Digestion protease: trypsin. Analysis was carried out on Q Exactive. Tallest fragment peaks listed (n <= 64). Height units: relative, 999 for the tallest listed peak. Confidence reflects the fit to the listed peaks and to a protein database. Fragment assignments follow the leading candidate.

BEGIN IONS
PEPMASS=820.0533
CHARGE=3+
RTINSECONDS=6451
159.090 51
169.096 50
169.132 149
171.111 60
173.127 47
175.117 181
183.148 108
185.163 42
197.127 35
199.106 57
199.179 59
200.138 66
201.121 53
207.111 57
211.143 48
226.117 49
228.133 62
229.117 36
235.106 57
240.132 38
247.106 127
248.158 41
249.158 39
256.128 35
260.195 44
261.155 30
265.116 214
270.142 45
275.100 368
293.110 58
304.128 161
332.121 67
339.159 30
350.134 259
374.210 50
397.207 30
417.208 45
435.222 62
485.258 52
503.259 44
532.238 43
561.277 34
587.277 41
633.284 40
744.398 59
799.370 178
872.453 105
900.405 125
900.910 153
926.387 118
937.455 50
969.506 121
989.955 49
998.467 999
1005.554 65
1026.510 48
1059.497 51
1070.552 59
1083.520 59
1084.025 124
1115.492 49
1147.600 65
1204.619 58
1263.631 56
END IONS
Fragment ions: int PV-CO at 169.132 | int GL at 171.111 | y1 at 175.117 | int LP-CO at 183.148 | int PV at 197.127 | int TP at 199.106 | int VE-CO at 201.121 | int YA-CO at 207.111 | int LP at 211.143 | int PQ at 226.117 | int VE at 229.117 | int YA at 235.106 | a2 at 265.116 | b2-H2O at 275.100 | b2 at 293.110 | b3-H2O at 332.121 | b3 at 350.134 | y4 at 374.210 | y10++ at 485.258 | y5 at 503.259 | y8 at 744.398 | y16++ at 799.370 | y9 at 872.453 | y18++ at 900.405 | y18++ isotope at 900.910 | y10 at 969.506 | y20-NH3++ at 989.955 | y20++ at 998.467 | y11 at 1070.552 | y22++ at 1083.520 | y22++ isotope at 1084.025
Matches:
1) EYGLPVSDGYAVDTPQAAVEAAGR with a sodium ion in place of a proton (+21.982 Da) (unlocalised) - 90%
Measured neutral mass: 2457.138 Da